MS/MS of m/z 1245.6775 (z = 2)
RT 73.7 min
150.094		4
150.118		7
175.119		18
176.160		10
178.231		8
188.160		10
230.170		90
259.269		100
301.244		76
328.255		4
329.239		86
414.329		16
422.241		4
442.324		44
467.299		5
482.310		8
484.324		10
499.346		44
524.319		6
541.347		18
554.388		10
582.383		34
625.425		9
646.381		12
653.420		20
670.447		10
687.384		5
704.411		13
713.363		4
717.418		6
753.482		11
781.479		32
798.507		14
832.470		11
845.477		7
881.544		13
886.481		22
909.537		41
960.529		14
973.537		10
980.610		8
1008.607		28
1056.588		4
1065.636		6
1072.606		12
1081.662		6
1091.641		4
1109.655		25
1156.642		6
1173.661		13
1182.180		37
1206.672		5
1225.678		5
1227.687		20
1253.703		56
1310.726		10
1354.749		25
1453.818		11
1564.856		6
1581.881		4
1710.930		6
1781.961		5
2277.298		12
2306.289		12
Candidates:
- [TMT6plex]-VLGM[Oxidation]AQQVTPM[Oxidation]IQQYGPLVR [99%]
Elemental formula: C107[13C]4H185N28[15N]O31S2
Precursor error: +2.7 ppm
Explained intensity: 67%
Cleavages seen: 15 of 19
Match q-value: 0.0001
Protein match: Uncharacterized protein YqfQ (yqfQ, P54474)
Residues: 126-145
Protein's organism: Bacillus subtilis
Order not fixed by the main ion series: P10-I12, P17-V19
What each peak is:
150.094		4 none
150.118		7 none
175.119		18 y1+
176.160		10 none
178.231		8 none
188.160		10 none
230.170		90 cleaved tag
259.269		100 none
301.244		76 a1+
328.255		4 none
329.239		86 b1+
414.329		16 a2+
422.241		4 none
442.324		44 b2+
467.299		5 y4-NH3+
482.310		8 none
484.324		10 y4+
499.346		44 b3+
524.319		6 y5-NH3+
541.347		18 y5+
554.388		10 none
582.383		34 b4-CH4SO+
625.425		9 none
646.381		12 b4+
653.420		20 b5-CH4SO+
670.447		10 none
687.384		5 y6-NH3+
704.411		13 y6+
713.363		4 none
717.418		6 b5+
753.482		11 none
781.479		32 b6-CH4SO+
798.507		14 none
832.470		11 y7+
845.477		7 b6+
881.544		13 none
886.481		22 none
909.537		41 b7-CH4SO+
960.529		14 y8+
973.537		10 b7+
980.610		8 none
1008.607		28 b8-CH4SO+
1056.588		4 y9-NH3+
1065.636		6 none
1072.606		12 b8+
1081.662		6 none
1091.641		4 none
1109.655		25 b9-CH4SO+
1156.642		6 none
1173.661		13 b9+
1182.180		37 none
1206.672		5 none
1225.678		5 none
1227.687		20 none
1253.703		56 y11-CH4SO+
1310.726		10 none
1354.749		25 y12-CH4SO+
1453.818		11 y13-CH4SO+
1564.856		6 none
1581.881		4 y14-CH4SO+
1710.930		6 none
1781.961		5 none
2277.298		12 none
2306.289		12 none

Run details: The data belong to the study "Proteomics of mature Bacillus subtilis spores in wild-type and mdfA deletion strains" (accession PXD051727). Derived from Bacillus subtilis PY79. Protease: trypsin. The instrument was Orbitrap Fusion.